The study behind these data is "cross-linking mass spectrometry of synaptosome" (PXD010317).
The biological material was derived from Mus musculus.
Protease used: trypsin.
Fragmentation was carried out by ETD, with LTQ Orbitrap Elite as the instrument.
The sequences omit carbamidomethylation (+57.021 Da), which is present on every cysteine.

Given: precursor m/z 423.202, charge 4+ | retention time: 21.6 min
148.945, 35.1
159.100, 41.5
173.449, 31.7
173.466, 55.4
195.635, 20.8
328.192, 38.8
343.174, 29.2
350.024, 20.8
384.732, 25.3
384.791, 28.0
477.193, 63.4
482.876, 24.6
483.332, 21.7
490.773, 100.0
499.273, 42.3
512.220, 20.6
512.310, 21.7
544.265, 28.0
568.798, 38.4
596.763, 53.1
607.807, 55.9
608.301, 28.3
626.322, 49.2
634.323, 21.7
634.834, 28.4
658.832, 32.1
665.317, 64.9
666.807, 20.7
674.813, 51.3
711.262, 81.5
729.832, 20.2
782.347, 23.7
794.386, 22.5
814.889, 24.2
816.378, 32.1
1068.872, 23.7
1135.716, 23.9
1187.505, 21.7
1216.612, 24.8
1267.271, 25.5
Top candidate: SQEDM[Oxidation]SEPVRRDPK
Est. probability: 0.99
Could also be: none
PTMs: oxidation on M5
Formula: C67H112N22O27S
Calculated mass: 1688.7788 Da
Explained intensity: 42%
Bonds covered: 7 of 13
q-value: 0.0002
Organism: Mus musculus
Matched peaks:
148.945, 35.1 none
159.100, 41.5 none
173.449, 31.7 none
173.466, 55.4 none
195.635, 20.8 none
328.192, 38.8 z5 2+
343.174, 29.2 z3
350.024, 20.8 none
384.732, 25.3 none
384.791, 28.0 none
477.193, 63.4 c4
482.876, 24.6 none
483.332, 21.7 none
490.773, 100.0 z8 2+
499.273, 42.3 z4
512.220, 20.6 none
512.310, 21.7 none
544.265, 28.0 none
568.798, 38.4 none
596.763, 53.1 c10 2+
607.807, 55.9 z10 2+
608.301, 28.3 none
626.322, 49.2 none
634.323, 21.7 none
634.834, 28.4 none
658.832, 32.1 none
665.317, 64.9 z11 2+
666.807, 20.7 none
674.813, 51.3 c11 2+
711.262, 81.5 c6
729.832, 20.2 z12 2+
782.347, 23.7 none
794.386, 22.5 none
814.889, 24.2 none
816.378, 32.1 none
1068.872, 23.7 none
1135.716, 23.9 none
1187.505, 21.7 none
1216.612, 24.8 none
1267.271, 25.5 none